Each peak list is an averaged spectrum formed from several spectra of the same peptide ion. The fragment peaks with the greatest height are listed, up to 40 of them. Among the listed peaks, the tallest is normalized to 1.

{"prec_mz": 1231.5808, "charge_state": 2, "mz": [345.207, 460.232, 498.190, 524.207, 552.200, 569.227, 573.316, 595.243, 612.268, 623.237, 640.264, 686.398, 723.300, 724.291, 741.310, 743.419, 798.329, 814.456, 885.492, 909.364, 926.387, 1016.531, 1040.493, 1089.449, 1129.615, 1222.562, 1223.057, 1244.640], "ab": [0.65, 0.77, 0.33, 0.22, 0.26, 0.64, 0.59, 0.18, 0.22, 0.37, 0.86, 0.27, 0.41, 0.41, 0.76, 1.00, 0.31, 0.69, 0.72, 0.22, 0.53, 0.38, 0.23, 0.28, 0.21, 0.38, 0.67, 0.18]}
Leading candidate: YGYNAATGQYEDLMAAGIIDPTK
Estimated probability: 99%
Theoretical neutral mass: 2461.1471 Da; Intensity explained: 95%; Backbone bonds with an ion: 17 of 22; Residues whose order the peaks leave open: Y1-N4, P21-K23
Identified fragments: y(3) +PTK 345.207 | y(4) +D 460.232 | y(5) +I 573.316 | y(6) +I 686.398 | y(7) +G 743.419 | y(8) +A 814.456 | y(9) +A 885.492 | y(10) +M 1016.531 | y(11) +L 1129.615 | y(12) +D 1244.640 | b(4) 498.190 | b(5) +A 569.227 | b(6) +A 640.264 | b(7) +T 741.310 | b(8) +G 798.329 | b(9) +Q 926.387 | b(10) +Y 1089.449 | b(5)-17 552.200 | b(6)-17 623.237 | b(7)-18 723.300 | b(7)-17 724.291 | b(9)-17 909.364 | a(6) 612.268 | precursor-18^2+ 1222.562 | precursor-17^2+ 1223.057

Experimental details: The material is from Zea mays. Tandem mass spectra were obtained by CID.